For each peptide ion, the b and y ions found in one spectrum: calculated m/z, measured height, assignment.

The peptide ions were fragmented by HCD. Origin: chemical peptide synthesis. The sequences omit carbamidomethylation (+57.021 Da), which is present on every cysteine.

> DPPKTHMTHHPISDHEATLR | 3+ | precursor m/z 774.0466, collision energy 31
mass 1138.585 relInt 100 id y_10, mass 569.796 relInt 79 id y_10^2+, mass 726.389 relInt 35 id y_6, mass 1054.526 relInt 29 id y_18^2+, mass 638.326 relInt 24 id y_11^2+, mass 928.448 relInt 24 id y_8,
mass 891.429 relInt 18 id y_15^2+, mass 941.952 relInt 18 id y_16^2+, mass 213.087 relInt 12 id b_2, mass 460.288 relInt 12 id y_4, mass 521.270 relInt 12 id y_9^2+, mass 1006.000 relInt 12 id y_17^2+,
mass 175.119 relInt 9 id y_1, mass 740.362 relInt 9 id b_13^2+, mass 1045.488 relInt 9 id b_9, mass 464.728 relInt 6 id y_8^2+, mass 591.777 relInt 6 id b_10^2+, mass 757.379 relInt 6 id y_13^2+,
mass 822.899 relInt 6 id y_14^2+, mass 841.416 relInt 6 id y_7, mass 1041.532 relInt 6 id y_9, mass 1275.644 relInt 6 id y_11, mass 310.140 relInt 3 id b_3, mass 589.330 relInt 3 id y_5,
mass 706.855 relInt 3 id y_12^2+, mass 1182.547 relInt 3 id b_10

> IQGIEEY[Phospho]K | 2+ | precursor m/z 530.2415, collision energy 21
mass 818.333 relInt 100 id y_6, mass 242.150 relInt 49 id b_2, mass 473.700 relInt 23 id y_7^2+, mass 648.228 relInt 13 id y_4, mass 299.171 relInt 6 id b_3, mass 412.255 relInt 6 id b_4,
mass 390.142 relInt 5 id y_2, mass 519.185 relInt 4 id y_3, mass 761.312 relInt 4 id y_5, mass 946.392 relInt 4 id y_7, mass 670.341 relInt 2 id b_6, mass 147.113 relInt 1 id y_1,
mass 541.298 relInt 1 id b_5

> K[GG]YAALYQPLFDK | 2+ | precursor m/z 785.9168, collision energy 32
mass 619.345 relInt 100 id y_5, mass 1165.625 relInt 51 id y_10, mass 1094.588 relInt 27 id y_9, mass 477.246 relInt 26 id b_3, mass 910.467 relInt 23 id y_7, mass 409.208 relInt 21 id y_3,
mass 1023.551 relInt 19 id y_8, mass 1328.688 relInt 14 id y_11, mass 262.140 relInt 13 id y_2, mass 406.208 relInt 13 id b_2, mass 147.113 relInt 12 id y_1, mass 661.367 relInt 12 id b_5,
mass 548.283 relInt 10 id b_4, mass 952.489 relInt 10 id b_7, mass 824.430 relInt 8 id b_6, mass 747.404 relInt 7 id y_6, mass 522.292 relInt 4 id y_4, mass 476.748 relInt 2 id b_7^2+,
mass 374.205 relInt 1 id y_6^2+

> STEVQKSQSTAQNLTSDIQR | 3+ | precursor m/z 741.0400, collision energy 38
mass 719.368 relInt 100 id y_6, mass 416.262 relInt 55 id y_3, mass 618.321 relInt 43 id y_5, mass 946.495 relInt 42 id y_8, mass 832.452 relInt 34 id y_7, mass 318.130 relInt 30 id b_3,
mass 175.119 relInt 26 id y_1, mass 189.087 relInt 21 id b_2, mass 417.198 relInt 17 id b_4, mass 531.289 relInt 12 id y_4, mass 1074.554 relInt 12 id y_9, mass 303.178 relInt 10 id y_2,
mass 1145.591 relInt 8 id y_10, mass 545.257 relInt 7 id b_5, mass 731.368 relInt 6 id y_13^2+, mass 888.442 relInt 6 id b_8, mass 760.384 relInt 5 id b_7, mass 1076.522 relInt 3 id b_10,
mass 1333.671 relInt 3 id y_12, mass 673.352 relInt 2 id b_6, mass 695.334 relInt 2 id b_13^2+, mass 975.474 relInt 2 id b_9, mass 1246.639 relInt 2 id y_11, mass 1548.761 relInt 1 id y_14

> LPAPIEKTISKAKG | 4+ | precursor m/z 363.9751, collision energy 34
mass 211.144 relInt 100 id b_2, mass 275.171 relInt 90 id y_3, mass 490.298 relInt 85 id y_5, mass 204.134 relInt 70 id y_2, mass 586.356 relInt 66 id y_11^2+, mass 391.240 relInt 52 id y_11^3+,
mass 704.430 relInt 49 id y_7, mass 403.266 relInt 43 id y_4, mass 603.382 relInt 37 id y_6, mass 961.568 relInt 33 id y_9, mass 537.830 relInt 28 id y_10^2+, mass 832.525 relInt 27 id y_8,
mass 379.234 relInt 23 id b_4, mass 416.766 relInt 16 id y_8^2+, mass 481.287 relInt 15 id y_9^2+, mass 621.874 relInt 14 id y_12^2+, mass 282.181 relInt 10 id b_3, mass 352.719 relInt 9 id y_7^2+,
mass 1074.652 relInt 9 id y_10, mass 245.653 relInt 4 id y_5^2+

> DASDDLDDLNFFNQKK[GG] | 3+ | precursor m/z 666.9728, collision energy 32
mass 187.071 relInt 100 id b_2, mass 778.421 relInt 89 id y_5, mass 925.489 relInt 78 id y_6, mass 1039.532 relInt 78 id y_7, mass 631.352 relInt 73 id y_4, mass 389.251 relInt 39 id y_2,
mass 1382.670 relInt 29 id y_10, mass 517.309 relInt 26 id y_3, mass 1152.616 relInt 24 id y_8, mass 1267.643 relInt 19 id y_9, mass 906.924 relInt 18 id y_14^2+, mass 274.103 relInt 15 id b_3,
mass 691.839 relInt 14 id y_10^2+, mass 847.295 relInt 12 id b_8, mass 748.381 relInt 11 id y_11^2+, mass 389.130 relInt 10 id b_4, mass 504.157 relInt 9 id b_5, mass 389.714 relInt 8 id y_5^2+,
mass 805.894 relInt 8 id y_12^2+, mass 261.156 relInt 7 id y_1

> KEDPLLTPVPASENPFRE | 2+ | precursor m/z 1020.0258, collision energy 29
mass 1242.611 relInt 100 id y_11, mass 373.172 relInt 65 id b_3, mass 797.440 relInt 44 id b_7, mass 1046.490 relInt 44 id y_9, mass 696.393 relInt 39 id b_6, mass 1343.659 relInt 39 id y_12,
mass 583.309 relInt 17 id b_5, mass 833.944 relInt 15 id y_15^2+, mass 993.562 relInt 14 id b_9, mass 662.326 relInt 11 id y_5, mass 548.283 relInt 9 id y_4, mass 1456.743 relInt 7 id y_13,
mass 878.400 relInt 5 id y_7, mass 946.499 relInt 5 id b_17^2+, mass 258.145 relInt 4 id b_2, mass 1145.559 relInt 4 id y_10, mass 955.978 relInt 3 id y_17^2+, mass 470.225 relInt 2 id b_4,
mass 523.749 relInt 2 id y_9^2+, mass 621.809 relInt 2 id y_11^2+, mass 672.333 relInt 2 id y_12^2+, mass 891.457 relInt 2 id y_16^2+, mass 949.437 relInt 2 id y_8, mass 304.162 relInt 1 id y_2,
mass 791.368 relInt 1 id y_6, mass 894.493 relInt 1 id b_8

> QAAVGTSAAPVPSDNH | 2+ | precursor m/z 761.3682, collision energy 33
mass 569.231 relInt 100 id y_5, mass 271.140 relInt 35 id b_3, mass 765.353 relInt 27 id y_7, mass 200.103 relInt 25 id b_2, mass 270.120 relInt 10 id y_2, mass 836.390 relInt 10 id y_8,
mass 156.077 relInt 9 id y_1, mass 1152.528 relInt 9 id y_12, mass 370.208 relInt 5 id b_4, mass 994.459 relInt 5 id y_10, mass 385.147 relInt 4 id y_3, mass 907.427 relInt 4 id y_9,
mass 472.179 relInt 3 id y_4, mass 1251.596 relInt 3 id y_13, mass 1095.506 relInt 2 id y_11, mass 1322.634 relInt 2 id y_14, mass 427.230 relInt 1 id b_5, mass 528.278 relInt 1 id b_6,
mass 686.347 relInt 1 id b_8, mass 757.384 relInt 1 id b_9, mass 1252.617 relInt 1 id b_14

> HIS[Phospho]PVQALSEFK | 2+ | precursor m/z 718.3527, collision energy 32
mass 251.150 relInt 100 id b_2, mass 1018.557 relInt 78 id y_9, mass 294.181 relInt 54 id y_2, mass 510.256 relInt 29 id y_4, mass 147.113 relInt 24 id y_1, mass 694.377 relInt 22 id y_6,
mass 813.365 relInt 22 id b_7, mass 1185.555 relInt 20 id y_10, mass 742.328 relInt 18 id b_6, mass 822.436 relInt 18 id y_7, mass 623.340 relInt 16 id y_5, mass 418.149 relInt 13 id b_3,
mass 614.270 relInt 13 id b_5, mass 926.450 relInt 12 id b_8, mass 1142.524 relInt 10 id b_10, mass 407.186 relInt 9 id b_7^2+, mass 371.668 relInt 6 id b_6^2+, mass 423.224 relInt 6 id y_3,
mass 921.504 relInt 6 id y_8, mass 507.244 relInt 5 id b_9^2+, mass 1298.639 relInt 4 id y_11, mass 463.728 relInt 3 id b_8^2+, mass 1289.593 relInt 3 id b_11, mass 1013.482 relInt 2 id b_9,
mass 509.782 relInt 1 id y_9^2+

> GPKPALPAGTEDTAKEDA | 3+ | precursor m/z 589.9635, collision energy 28
mass 564.350 relInt 100 id b_6, mass 602.770 relInt 27 id y_12^2+, mass 749.331 relInt 27 id y_7, mass 331.205 relInt 23 id b_7^2+, mass 732.440 relInt 17 id b_8, mass 462.219 relInt 14 id y_4,
mass 634.304 relInt 14 id y_6, mass 878.374 relInt 14 id y_8, mass 283.176 relInt 13 id b_3, mass 533.257 relInt 13 id y_5, mass 789.462 relInt 13 id b_9, mass 451.266 relInt 12 id b_5,
mass 445.758 relInt 11 id b_10^2+, mass 205.082 relInt 10 id y_2, mass 366.724 relInt 10 id b_8^2+, mass 395.235 relInt 10 id b_9^2+, mass 1036.443 relInt 8 id y_10, mass 839.918 relInt 7 id b_17^2+,
mass 155.081 relInt 5 id b_2, mass 782.404 relInt 5 id b_16^2+, mass 1107.480 relInt 5 id y_11, mass 490.214 relInt 4 id y_9^2+, mass 890.509 relInt 4 id b_10, mass 979.421 relInt 4 id y_9,
mass 510.280 relInt 3 id b_11^2+, mass 567.793 relInt 3 id b_12^2+, mass 282.679 relInt 2 id b_6^2+, mass 334.124 relInt 2 id y_3, mass 439.691 relInt 2 id y_8^2+, mass 518.725 relInt 2 id y_10^2+,
mass 618.317 relInt 2 id b_13^2+, mass 653.836 relInt 1 id b_14^2+, mass 717.883 relInt 1 id b_15^2+, mass 743.357 relInt 1 id y_15^2+, mass 1204.533 relInt 1 id y_12

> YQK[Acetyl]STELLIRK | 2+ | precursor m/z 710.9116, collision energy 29
mass 1129.694 relInt 100 id y_9, mass 959.588 relInt 85 id y_8, mass 292.129 relInt 39 id b_2, mass 462.235 relInt 39 id b_3, mass 565.351 relInt 39 id y_9^2+, mass 872.556 relInt 24 id y_7,
mass 629.380 relInt 22 id y_10^2+, mass 303.214 relInt 16 id y_2, mass 529.382 relInt 16 id y_4, mass 642.466 relInt 14 id y_5, mass 147.113 relInt 13 id y_1, mass 771.509 relInt 12 id y_6,
mass 416.298 relInt 11 id y_3, mass 637.859 relInt 4 id b_10^2+, mass 549.267 relInt 2 id b_4, mass 892.441 relInt 2 id b_7, mass 1257.753 relInt 2 id y_10, mass 1005.525 relInt 1 id b_8

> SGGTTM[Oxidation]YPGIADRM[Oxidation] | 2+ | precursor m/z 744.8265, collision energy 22
mass 775.377 relInt 100 id y_7, mass 714.276 relInt 30 id b_7, mass 938.440 relInt 29 id y_8, mass 508.218 relInt 27 id y_4, mass 1085.475 relInt 13 id y_9, mass 437.181 relInt 11 id y_3,
mass 551.213 relInt 11 id b_6, mass 593.765 relInt 11 id y_10^2+, mass 981.435 relInt 11 id b_10, mass 672.800 relInt 8 id y_12^2+, mass 1186.523 relInt 7 id y_10, mass 644.289 relInt 6 id y_11^2+,
mass 662.304 relInt 6 id b_13^2+, mass 303.130 relInt 4 id b_4, mass 322.154 relInt 4 id y_2, mass 404.178 relInt 4 id b_5, mass 678.324 relInt 4 id y_6, mass 1052.472 relInt 4 id b_11,
mass 621.302 relInt 3 id y_5, mass 166.053 relInt 2 id y_1, mass 701.310 relInt 2 id y_13^2+, mass 811.329 relInt 2 id b_8, mass 1167.499 relInt 2 id b_12, mass 543.241 relInt 1 id y_9^2+

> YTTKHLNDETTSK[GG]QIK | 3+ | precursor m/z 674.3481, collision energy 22
mass 551.762 relInt 100 id b_9^2+, mass 878.963 relInt 94 id y_14^2+, mass 602.286 relInt 84 id b_10^2+, mass 818.473 relInt 79 id y_6, mass 919.521 relInt 69 id y_7, mass 937.966 relInt 69 id b_15^2+,
mass 717.425 relInt 50 id y_5, mass 487.241 relInt 42 id b_8^2+, mass 764.392 relInt 37 id y_12^2+, mass 929.487 relInt 35 id y_15^2+, mass 652.810 relInt 32 id b_11^2+, mass 147.113 relInt 31 id y_1,
mass 881.424 relInt 25 id b_14^2+, mass 265.118 relInt 22 id b_2, mass 429.727 relInt 22 id b_7^2+, mass 460.264 relInt 22 id y_7^2+, mass 1163.590 relInt 20 id y_9, mass 630.393 relInt 18 id y_4,
mass 696.326 relInt 17 id b_12^2+, mass 744.404 relInt 17 id b_6, mass 1048.563 relInt 17 id y_8, mass 973.474 relInt 16 id b_8, mass 828.439 relInt 15 id y_13^2+, mass 639.320 relInt 14 id y_10^2+,
mass 1102.516 relInt 13 id b_9, mass 409.740 relInt 11 id y_6^2+, mass 695.862 relInt 11 id y_11^2+, mass 817.394 relInt 11 id b_13^2+, mass 631.320 relInt 9 id b_5, mass 1203.564 relInt 9 id b_10,
mass 260.197 relInt 7 id y_2